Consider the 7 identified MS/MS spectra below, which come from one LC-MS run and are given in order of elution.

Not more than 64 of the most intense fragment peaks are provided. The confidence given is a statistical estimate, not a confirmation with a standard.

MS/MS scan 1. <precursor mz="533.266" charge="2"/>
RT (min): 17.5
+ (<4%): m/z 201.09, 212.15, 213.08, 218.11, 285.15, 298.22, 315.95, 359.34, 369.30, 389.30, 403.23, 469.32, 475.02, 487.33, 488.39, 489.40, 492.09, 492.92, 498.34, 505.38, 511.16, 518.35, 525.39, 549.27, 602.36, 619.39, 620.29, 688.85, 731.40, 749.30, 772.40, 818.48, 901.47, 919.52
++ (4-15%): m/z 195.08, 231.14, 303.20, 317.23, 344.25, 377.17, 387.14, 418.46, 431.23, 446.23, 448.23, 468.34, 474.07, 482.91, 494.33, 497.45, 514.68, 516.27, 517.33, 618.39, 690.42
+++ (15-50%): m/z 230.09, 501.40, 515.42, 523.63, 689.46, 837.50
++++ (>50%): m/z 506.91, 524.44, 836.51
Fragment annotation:
212.15,b2-H2O
213.08,b2-NH3
230.09,b2
317.23,y3
377.17,b3
431.23,b4-NH3
446.23,y4
448.23,b4
482.91,y9²⁺
517.33,y5
518.35,y5 isotope
524.44,parent-H2O²⁺
549.27,b5
618.39,y6
619.39,y6 isotope
689.46,y7
690.42,y7 isotope
731.40,b7-H2O
749.30,b7
818.48,y8-H2O
836.51,y8
837.50,y8 isotope
901.47,b9-H2O
919.52,b9
Top hit: TQM[Oxidation]ATAEGLK [almost certain]

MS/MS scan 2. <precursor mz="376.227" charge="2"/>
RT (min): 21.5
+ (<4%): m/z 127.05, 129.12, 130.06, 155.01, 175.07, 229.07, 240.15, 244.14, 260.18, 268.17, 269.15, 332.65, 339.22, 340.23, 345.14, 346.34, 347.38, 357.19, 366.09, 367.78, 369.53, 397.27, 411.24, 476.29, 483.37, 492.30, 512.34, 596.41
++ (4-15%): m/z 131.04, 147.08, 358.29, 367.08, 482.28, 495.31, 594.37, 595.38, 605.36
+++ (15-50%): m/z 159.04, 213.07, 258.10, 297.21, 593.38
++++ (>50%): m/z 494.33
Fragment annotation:
130.06,y1-NH3
131.04,a2
147.08,y1
159.04,b2
258.10,b3
260.18,y2
297.21,y5²⁺
367.08,parent-H2O²⁺
492.30,b5
494.33,y4
495.31,y4 isotope
593.38,y5
594.37,y5 isotope
605.36,b6
Top hit: SAVPHIK [almost certain]

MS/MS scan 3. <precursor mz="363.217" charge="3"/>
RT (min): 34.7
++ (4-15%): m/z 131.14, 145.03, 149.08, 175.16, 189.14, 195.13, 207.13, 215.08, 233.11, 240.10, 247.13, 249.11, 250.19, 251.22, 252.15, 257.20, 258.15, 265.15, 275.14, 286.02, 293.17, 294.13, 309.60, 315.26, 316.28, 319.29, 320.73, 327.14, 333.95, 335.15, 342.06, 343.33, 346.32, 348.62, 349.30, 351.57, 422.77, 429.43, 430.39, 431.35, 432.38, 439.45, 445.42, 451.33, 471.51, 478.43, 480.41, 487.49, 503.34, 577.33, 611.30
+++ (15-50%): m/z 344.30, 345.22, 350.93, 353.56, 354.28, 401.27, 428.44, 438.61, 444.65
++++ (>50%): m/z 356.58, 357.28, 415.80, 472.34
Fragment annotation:
145.03,b2
240.10,b3-H2O or y6³⁺
257.20,y2-H2O
275.14,y2
415.80,y7²⁺
472.34,y8²⁺
503.34,y4
Top hit: GSLIVDEVKK [almost certain]

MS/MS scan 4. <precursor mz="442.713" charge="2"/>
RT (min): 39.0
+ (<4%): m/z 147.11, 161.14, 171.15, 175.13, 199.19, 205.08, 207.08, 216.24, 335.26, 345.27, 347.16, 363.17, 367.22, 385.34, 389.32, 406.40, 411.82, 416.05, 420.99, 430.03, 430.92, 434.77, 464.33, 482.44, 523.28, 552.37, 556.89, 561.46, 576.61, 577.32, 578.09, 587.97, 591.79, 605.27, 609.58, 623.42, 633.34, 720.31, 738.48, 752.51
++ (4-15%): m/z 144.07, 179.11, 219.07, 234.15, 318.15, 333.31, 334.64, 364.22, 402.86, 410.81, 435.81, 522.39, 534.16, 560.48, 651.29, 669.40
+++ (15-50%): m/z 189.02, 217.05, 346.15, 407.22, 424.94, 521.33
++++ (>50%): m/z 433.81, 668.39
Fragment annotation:
189.02,a2
217.05,b2
234.15,y2
333.31,y3
346.15,b3-H2O
364.22,b3
385.34,y7²⁺
433.81,parent-H2O²⁺
464.33,y4
521.33,y5
522.39,y5 isotope
534.16,b5-H2O
552.37,b5
633.34,b6-H2O
651.29,b6
668.39,y6
669.40,y6 isotope
720.31,b7-H2O
738.48,b7
Top hit: DTFGMVSK [almost certain]

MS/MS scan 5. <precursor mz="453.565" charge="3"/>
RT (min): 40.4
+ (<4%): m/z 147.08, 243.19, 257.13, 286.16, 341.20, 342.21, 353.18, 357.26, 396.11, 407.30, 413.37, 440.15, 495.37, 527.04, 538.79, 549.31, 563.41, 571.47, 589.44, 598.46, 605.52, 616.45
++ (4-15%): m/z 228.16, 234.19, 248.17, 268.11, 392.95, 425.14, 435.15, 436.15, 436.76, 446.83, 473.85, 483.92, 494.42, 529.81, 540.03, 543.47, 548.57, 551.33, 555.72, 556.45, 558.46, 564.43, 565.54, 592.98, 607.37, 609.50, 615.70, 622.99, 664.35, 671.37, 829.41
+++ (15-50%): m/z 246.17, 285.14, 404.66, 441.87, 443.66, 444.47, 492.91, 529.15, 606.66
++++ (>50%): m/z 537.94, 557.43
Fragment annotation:
147.08,y1
228.16,y2-H2O
246.17,y2
257.13,a2
285.14,b2
404.66,y10³⁺
413.37,b3
435.15,b7²⁺
473.85,y8²⁺
492.91,b8²⁺
537.94,y9²⁺
557.43,b9²⁺
606.66,y10²⁺ or b10²⁺
Top hit: FHQNVSRDEVK [almost certain]

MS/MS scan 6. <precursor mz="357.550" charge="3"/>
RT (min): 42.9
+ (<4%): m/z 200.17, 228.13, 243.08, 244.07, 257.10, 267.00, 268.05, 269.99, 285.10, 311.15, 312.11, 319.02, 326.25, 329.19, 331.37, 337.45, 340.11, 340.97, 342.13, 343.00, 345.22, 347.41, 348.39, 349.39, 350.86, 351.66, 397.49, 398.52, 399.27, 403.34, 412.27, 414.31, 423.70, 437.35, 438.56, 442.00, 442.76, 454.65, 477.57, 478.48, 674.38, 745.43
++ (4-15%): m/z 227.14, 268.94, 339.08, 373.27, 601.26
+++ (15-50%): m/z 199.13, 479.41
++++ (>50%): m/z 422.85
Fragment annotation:
227.14,b2
373.27,y6²⁺
422.85,y7²⁺
479.41,y8²⁺
Top hit: ILVAYNHIK [almost certain]

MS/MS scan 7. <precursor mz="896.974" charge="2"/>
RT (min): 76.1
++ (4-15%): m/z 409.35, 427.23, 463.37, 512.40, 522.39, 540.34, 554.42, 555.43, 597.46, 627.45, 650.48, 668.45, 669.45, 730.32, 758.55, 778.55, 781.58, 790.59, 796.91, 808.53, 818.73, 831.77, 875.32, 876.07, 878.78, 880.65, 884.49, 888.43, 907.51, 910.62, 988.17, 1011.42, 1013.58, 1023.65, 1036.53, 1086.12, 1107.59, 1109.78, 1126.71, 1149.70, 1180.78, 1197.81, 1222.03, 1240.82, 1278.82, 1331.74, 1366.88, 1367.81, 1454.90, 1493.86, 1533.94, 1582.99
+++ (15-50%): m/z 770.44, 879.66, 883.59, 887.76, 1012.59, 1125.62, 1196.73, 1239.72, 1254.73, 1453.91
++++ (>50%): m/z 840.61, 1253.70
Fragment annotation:
409.35,b4-H2O
427.23,b4
512.40,a5
522.39,b5-H2O
540.34,b5
554.42,y4
555.43,y4 isotope
597.46,b6
627.45,y11²⁺
650.48,b7-H2O
668.45,b7
669.45,y5
770.44,y6
781.58,b8
831.77,y15-H2O²⁺
840.61,y15²⁺
883.59,y7
884.49,y7 isotope
910.62,b9
1012.59,y8
1013.58,y8 isotope
1023.65,b10
1125.62,y9
1126.71,y9 isotope
1196.73,y10
1197.81,y10 isotope
1239.72,b12
1240.82,b12 isotope
1253.70,y11
1254.73,y11 isotope
1366.88,y12
1367.81,y12 isotope
1453.91,y13
1454.90,y13 isotope
1533.94,b14
1582.99,y14
Top hit: IPESIGALELTDYMLK [almost certain]

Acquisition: The sample comes from Clostridioides difficile 630. The study establishes 15N metabolic labeling for relative protein quantification in Clostridioides difficile 630Δerm. Cytosolic proteomes of cells grown in complex medium (BHI) and two minimal media (CDMM, CDCM), harvested in late exponential and early stationary phase in biological triplicates, were spiked with a 15N-labelled heavy standard and compared with label-free quantification (NSAF, LFQ). Protein cleavage by trypsin. The peptide ions were fragmented by CID; the mass spectrometer was LTQ Orbitrap Velos. The fragment scans are low resolution (about ±0.5 m/z).